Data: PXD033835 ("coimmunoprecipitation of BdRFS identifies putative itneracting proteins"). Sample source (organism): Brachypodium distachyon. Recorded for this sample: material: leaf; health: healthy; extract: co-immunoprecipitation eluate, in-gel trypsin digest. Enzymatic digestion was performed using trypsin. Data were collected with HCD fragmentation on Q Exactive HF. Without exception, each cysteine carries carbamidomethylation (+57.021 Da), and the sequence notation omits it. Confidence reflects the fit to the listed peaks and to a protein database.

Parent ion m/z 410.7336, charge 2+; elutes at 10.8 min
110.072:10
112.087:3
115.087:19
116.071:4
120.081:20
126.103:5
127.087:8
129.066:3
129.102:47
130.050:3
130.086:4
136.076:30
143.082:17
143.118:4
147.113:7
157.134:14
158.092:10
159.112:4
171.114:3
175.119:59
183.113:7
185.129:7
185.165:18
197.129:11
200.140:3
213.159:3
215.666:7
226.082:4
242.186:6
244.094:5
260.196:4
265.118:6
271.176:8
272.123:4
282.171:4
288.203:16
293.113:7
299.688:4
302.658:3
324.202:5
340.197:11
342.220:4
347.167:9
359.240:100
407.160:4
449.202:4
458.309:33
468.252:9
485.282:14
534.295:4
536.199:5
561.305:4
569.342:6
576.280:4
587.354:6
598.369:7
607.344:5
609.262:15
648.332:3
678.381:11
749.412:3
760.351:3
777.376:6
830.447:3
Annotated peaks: {"147.11": "y1", "260.20": "y2", "607.34": "y5", "678.38": "y6", "749.41": "y7", "143.08": "b2", "129.10": "y1-H2O", "130.09": "y1-NH3", "242.19": "y2-H2O", "115.09": "a2", "120.08": "imm(F)"}
Candidate: AAAAEFLK [fairly high, 90%]
Theoretical neutral mass: 819.4491 Da; Protein: Salt stress root protein RS1 (LOC100841422, I1HDL9); Precursor neutral mass: 819.453 Da